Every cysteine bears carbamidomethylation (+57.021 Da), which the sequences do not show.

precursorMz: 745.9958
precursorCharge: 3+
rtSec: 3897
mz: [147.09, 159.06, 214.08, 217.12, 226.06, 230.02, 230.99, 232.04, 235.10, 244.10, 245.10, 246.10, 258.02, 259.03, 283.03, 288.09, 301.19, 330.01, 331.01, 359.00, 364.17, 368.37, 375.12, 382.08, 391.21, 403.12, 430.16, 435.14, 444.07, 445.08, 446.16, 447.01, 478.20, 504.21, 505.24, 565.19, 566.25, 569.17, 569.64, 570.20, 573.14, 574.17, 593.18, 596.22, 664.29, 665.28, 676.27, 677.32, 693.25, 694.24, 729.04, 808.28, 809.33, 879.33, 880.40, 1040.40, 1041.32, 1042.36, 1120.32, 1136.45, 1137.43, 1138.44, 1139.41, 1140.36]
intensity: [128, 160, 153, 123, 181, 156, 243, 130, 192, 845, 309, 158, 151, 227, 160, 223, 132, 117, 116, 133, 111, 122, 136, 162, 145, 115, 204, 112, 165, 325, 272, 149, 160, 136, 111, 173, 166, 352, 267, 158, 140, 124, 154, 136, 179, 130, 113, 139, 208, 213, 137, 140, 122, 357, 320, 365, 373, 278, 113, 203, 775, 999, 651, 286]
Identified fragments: y(1) (147.09) | y(2) (244.10) | y(3) (391.21) | y(4) (478.20) | y(5) (565.19) | y(6) (694.24) | y(7) (809.33) | y(8) (880.40) | y(9) (1040.40) | y(10) (1137.43) | y(10)^2 (569.17) | b(3) (214.08) | b(4) (301.19) | y(2)-18 (226.06) | y(6)-18 (676.27) | b(5)-18 (430.16) | b(7)-18 (664.29) | b(4)-18 or y(5)^2 (283.03)
Matches:
1) AAASFFSASCVPCADQ[Deamidated]SSFPK (prob. 75%)
Neutral mass: 2234.966 Da

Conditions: The proteins were cleaved with trypsin. Note that fragmentation was by HCD. Low-resolution MS/MS; allow 0.5 m/z on fragment masses.